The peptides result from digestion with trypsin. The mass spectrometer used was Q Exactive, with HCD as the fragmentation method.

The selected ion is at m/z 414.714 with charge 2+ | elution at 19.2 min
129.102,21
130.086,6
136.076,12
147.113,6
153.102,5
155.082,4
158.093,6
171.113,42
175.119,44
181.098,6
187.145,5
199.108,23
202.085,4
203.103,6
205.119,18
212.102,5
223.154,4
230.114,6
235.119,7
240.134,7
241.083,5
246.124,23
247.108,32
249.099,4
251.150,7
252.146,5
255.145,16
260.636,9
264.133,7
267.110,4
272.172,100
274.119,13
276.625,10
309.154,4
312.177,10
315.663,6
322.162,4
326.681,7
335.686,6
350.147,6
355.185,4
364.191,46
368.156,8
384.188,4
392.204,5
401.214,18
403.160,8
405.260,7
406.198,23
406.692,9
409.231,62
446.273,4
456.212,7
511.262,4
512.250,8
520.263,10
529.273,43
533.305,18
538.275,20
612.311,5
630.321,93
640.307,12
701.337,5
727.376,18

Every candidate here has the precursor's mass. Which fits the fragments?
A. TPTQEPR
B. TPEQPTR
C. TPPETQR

A: TPTQEPR. Ion types: b and y; matched: 9 for A, 7 for B and 6 for C.

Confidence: very high
Ions assigned: 158.093 (y1-NH3), 171.113 (a2), 175.119 (y1), 181.098 (b2-H2O), 199.108 (b2), 212.102 (int TQ-H2O), 230.114 (int TQ), 255.145 (y2-NH3), 272.172 (y2), 315.663 (y5^2), 355.185 (y6-H2O^2), 364.191 (y6^2), 384.188 (y3-NH3), 401.214 (y3), 406.198 (precursor-NH3^2), 456.212 (int PTQE), 511.262 (y4-H2O), 512.250 (y4-NH3), 529.273 (y4), 612.311 (y5-H2O), 630.321 (y5), 727.376 (y6)